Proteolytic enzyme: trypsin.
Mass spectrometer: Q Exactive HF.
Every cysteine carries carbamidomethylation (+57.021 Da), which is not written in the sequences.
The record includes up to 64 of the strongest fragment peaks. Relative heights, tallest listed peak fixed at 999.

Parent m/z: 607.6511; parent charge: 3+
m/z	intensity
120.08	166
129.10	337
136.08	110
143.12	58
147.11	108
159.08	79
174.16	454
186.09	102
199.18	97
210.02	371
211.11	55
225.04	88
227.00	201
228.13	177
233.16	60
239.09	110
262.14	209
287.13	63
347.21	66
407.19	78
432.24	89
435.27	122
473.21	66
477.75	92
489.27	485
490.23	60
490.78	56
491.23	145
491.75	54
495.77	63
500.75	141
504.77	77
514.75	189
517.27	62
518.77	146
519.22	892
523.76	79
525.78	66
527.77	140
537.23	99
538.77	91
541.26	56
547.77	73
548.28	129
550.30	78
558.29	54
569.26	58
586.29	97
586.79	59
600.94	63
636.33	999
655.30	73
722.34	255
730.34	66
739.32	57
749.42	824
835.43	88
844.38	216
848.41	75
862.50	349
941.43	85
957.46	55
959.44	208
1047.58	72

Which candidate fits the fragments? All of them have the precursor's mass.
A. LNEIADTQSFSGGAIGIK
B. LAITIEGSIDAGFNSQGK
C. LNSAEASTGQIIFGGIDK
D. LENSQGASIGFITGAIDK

C
b and y ions with a match: 2 for A, 2 for B, 11 for C and 3 for D.

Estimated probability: 99%
Fragment matches: 636.33 (y6), 749.42 (y7), 489.27 (y5), 862.50 (y8), 129.10 (y1-H2O), 262.14 (y2), 959.44 (b10), 228.13 (b2), 120.08 (imm(F)), 147.11 (y1), 586.29 (b6), 432.24 (y4), 941.43 (b10-H2O), 655.30 (b7-H2O), 1047.58 (y10), 287.13 (internal TGQ), 569.26 (b6-NH3), 211.11 (b2-NH3), 558.29 (a6)